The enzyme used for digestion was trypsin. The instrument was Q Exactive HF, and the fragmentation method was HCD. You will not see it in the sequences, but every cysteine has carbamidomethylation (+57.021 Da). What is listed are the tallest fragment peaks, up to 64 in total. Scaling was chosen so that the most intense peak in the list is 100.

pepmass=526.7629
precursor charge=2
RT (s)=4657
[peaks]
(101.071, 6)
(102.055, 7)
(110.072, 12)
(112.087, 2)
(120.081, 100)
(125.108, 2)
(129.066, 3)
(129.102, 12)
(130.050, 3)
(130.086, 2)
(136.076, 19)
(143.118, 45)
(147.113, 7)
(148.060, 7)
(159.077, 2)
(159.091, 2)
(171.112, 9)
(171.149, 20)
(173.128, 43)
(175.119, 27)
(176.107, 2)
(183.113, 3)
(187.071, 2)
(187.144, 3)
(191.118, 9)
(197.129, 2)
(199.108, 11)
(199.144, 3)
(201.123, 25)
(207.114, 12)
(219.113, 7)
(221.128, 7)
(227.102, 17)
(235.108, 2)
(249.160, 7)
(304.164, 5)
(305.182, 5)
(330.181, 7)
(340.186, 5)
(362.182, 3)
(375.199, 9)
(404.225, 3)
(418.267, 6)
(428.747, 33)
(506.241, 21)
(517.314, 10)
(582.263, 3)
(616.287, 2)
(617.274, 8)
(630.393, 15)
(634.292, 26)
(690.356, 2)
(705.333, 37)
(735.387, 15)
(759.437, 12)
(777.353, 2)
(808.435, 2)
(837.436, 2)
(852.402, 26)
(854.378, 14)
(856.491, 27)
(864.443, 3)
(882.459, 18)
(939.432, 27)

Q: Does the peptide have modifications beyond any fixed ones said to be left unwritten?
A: No, nothing to report.

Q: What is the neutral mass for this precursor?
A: 1051.511 Da [(m/z − 1.00728) × 2].

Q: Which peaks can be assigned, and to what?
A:
101.071 immonium Q
102.055 immonium E
112.087 immonium R-17
120.081 immonium F
173.128 a2
175.119 y1
183.113 b2-18
191.118 int. FA-28
201.123 b2
207.114 int. SF-28
219.113 int. FA
235.108 int. SF
304.164 y2
330.181 b3-18
375.199 y3
506.241 y4
616.287 y5-18
617.274 y5-17
634.292 y5
705.333 y6
852.402 y7
939.432 y8

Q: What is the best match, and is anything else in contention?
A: LSFAQMAER - secure, 99%

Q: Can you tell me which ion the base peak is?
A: Identity of m/z 120.081: immonium F - the immonium ion of phenylalanine.

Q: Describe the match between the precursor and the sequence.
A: Calculation gives m/z 526.7633, hence an error of -0.8 ppm.

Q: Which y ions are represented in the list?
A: y1, y2, y3, y4, y5, y6, y7 and y8.

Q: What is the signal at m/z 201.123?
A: m/z 201.123 is b2: the first 2 residues (LS), charge 1+.